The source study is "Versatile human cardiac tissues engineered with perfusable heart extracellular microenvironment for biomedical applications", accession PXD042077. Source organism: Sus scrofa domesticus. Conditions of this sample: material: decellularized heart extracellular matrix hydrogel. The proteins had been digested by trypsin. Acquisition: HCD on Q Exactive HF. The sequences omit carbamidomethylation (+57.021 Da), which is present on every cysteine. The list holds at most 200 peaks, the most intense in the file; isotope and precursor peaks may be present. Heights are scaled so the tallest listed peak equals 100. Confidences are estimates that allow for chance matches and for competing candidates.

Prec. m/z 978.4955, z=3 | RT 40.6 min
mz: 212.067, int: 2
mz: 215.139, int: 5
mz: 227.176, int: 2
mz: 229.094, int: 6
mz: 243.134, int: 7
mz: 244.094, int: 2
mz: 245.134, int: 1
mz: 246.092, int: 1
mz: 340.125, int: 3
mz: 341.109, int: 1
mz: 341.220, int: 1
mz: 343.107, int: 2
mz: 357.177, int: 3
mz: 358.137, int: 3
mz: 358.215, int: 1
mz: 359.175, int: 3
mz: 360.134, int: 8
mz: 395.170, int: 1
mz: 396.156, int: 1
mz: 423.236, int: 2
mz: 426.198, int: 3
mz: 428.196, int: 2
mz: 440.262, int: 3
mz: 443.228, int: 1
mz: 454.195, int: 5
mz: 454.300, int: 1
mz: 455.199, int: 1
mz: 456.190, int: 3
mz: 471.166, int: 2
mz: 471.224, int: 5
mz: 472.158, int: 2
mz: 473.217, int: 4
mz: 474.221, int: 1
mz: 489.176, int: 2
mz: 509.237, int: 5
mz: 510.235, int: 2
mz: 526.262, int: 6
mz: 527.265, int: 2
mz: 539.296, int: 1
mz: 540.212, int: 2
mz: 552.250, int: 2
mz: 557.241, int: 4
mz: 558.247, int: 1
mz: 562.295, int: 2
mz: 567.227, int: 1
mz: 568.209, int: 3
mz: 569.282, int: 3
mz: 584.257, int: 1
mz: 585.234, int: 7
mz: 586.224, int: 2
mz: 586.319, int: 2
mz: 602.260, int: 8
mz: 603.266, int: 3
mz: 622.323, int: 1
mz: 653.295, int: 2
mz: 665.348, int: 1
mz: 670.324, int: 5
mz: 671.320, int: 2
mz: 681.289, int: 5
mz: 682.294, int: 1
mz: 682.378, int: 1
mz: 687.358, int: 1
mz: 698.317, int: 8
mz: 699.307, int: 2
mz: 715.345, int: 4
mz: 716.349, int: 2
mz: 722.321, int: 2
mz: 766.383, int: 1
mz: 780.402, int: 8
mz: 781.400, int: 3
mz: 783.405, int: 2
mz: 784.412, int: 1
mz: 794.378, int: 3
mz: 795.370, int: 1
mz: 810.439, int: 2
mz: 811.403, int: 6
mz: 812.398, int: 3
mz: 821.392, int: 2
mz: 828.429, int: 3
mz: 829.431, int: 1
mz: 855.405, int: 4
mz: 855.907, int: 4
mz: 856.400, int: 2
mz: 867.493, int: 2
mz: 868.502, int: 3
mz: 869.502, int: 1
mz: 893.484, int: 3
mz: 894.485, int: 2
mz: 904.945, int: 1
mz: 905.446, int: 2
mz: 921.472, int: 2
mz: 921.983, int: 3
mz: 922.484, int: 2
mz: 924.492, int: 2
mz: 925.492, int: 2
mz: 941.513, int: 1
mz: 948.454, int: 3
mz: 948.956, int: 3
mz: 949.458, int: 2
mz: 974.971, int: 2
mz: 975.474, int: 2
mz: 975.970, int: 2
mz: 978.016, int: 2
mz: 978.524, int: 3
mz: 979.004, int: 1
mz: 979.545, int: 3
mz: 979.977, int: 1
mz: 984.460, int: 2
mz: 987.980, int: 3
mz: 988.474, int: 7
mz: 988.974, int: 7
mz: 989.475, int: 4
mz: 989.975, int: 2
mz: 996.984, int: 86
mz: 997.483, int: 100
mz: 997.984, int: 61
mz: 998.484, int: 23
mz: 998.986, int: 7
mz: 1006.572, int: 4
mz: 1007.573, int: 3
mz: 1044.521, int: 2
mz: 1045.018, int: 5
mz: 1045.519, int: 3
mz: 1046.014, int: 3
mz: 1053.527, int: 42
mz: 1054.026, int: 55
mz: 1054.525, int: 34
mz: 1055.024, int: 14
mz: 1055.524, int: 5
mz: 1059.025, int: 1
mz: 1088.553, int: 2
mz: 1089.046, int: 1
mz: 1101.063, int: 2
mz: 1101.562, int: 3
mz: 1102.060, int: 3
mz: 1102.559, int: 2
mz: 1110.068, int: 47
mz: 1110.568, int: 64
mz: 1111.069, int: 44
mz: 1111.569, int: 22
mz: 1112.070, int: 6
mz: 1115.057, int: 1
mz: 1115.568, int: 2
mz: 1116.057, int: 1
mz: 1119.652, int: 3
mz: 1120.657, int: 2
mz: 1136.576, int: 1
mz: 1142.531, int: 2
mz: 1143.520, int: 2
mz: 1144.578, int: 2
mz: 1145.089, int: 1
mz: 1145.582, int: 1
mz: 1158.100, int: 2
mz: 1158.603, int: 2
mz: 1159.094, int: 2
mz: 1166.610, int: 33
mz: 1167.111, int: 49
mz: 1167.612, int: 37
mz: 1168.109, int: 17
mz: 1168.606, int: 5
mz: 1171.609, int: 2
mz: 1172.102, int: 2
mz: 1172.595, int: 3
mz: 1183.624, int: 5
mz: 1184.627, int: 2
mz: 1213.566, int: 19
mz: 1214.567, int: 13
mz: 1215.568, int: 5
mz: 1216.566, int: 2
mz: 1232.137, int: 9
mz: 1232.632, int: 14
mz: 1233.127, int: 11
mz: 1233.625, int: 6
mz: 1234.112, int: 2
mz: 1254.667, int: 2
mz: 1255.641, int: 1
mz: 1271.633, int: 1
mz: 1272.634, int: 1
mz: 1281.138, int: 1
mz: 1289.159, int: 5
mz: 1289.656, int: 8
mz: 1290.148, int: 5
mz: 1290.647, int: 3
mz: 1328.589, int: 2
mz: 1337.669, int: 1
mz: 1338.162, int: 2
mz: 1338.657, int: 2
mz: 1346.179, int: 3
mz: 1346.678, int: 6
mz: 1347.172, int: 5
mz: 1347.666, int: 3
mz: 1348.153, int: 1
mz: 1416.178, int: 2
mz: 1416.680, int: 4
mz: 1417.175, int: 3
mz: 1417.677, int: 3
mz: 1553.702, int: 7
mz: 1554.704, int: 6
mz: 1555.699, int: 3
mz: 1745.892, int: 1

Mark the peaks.
562.30,y5
722.32,y6
821.39,y7
984.46,y8
1142.53,y10
1213.57,y11
1328.59,y12
1553.70,y14
855.41,y15++
904.95,y16++
948.45,y17++
996.98,y18++
1053.53,y19++
1110.07,y20++
1166.61,y21++
1232.14,y22++
1289.16,y23++
1346.18,y24++
243.13,b2
357.18,b3
471.22,b4
602.26,b5
715.35,b6
828.43,b7
941.51,b8
987.98,y18-H2O++
988.47,y18-NH3++
1044.52,y19-H2O++
1045.02,y19-NH3++
1101.06,y20-H2O++
1101.56,y20-NH3++
1158.10,y21-NH3++
1337.67,y24-NH3++
454.20,b4-NH3
584.26,b5-H2O
585.23,b5-NH3
698.32,b6-NH3
811.40,b7-NH3
924.49,b8-NH3
682.38,b12-NH3++
215.14,a2
443.23,a4
227.18,int LL
229.09,int NN
244.09,int EN
245.13,int ML
246.09,int NM
340.13,int ENN-H2O
358.14,int ENN
358.22,int MLL
359.18,int NML
360.13,int NNM
440.26,int PSVR
473.22,int NNML
489.18,int ENNM
455.20,b4-NH3 isotope
474.22,int NNML isotope
603.27,b5 isotope
716.35,b6 isotope
829.43,b7 isotope
855.91,y15++ isotope
856.40,y15++ 2nd isotope
905.45,y16++ isotope
925.49,b8-NH3 isotope
948.96,y17++ isotope
949.46,y17++ 2nd isotope
988.97,y18-NH3++ isotope
989.48,y18-NH3++ 2nd isotope
989.98,y18-NH3++ 3rd isotope
997.48,y18++ isotope
997.98,y18++ 2nd isotope
998.48,y18++ 3rd isotope
1045.52,y19-NH3++ isotope
1046.01,y19-NH3++ 2nd isotope
1054.03,y19++ isotope
1054.53,y19++ 2nd isotope
1055.02,y19++ 3rd isotope
1102.06,y20-NH3++ isotope
1102.56,y20-NH3++ 2nd isotope
1110.57,y20++ isotope
1111.07,y20++ 2nd isotope
1111.57,y20++ 3rd isotope
1158.60,y21-NH3++ isotope
1159.09,y21-NH3++ 2nd isotope
1167.11,y21++ isotope
1167.61,y21++ 2nd isotope
1168.11,y21++ 3rd isotope
1214.57,y11 isotope
1215.57,y11 2nd isotope
1216.57,y11 3rd isotope
1232.63,y22++ isotope
1233.13,y22++ 2nd isotope
1233.63,y22++ 3rd isotope
1289.66,y23++ isotope
1290.15,y23++ 2nd isotope
1290.65,y23++ 3rd isotope
1338.16,y24-NH3++ isotope
1338.66,y24-NH3++ 2nd isotope
1346.68,y24++ isotope
1347.17,y24++ 2nd isotope
1347.67,y24++ 3rd isotope
1554.70,y14 isotope
1555.70,y14 2nd isotope

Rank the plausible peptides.
LENNMLLLPSVRPQDAGTYVCTATNR (very high, 99%)

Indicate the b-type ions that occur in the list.
b2, b3, b4, b5, b6, b7 and b8.

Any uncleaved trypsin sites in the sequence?
There are none.

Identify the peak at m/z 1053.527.
At m/z 1053.527: y19++, corresponding to the last 19 residues (LPSVRPQDAGTYVCTATNR), charge 2+.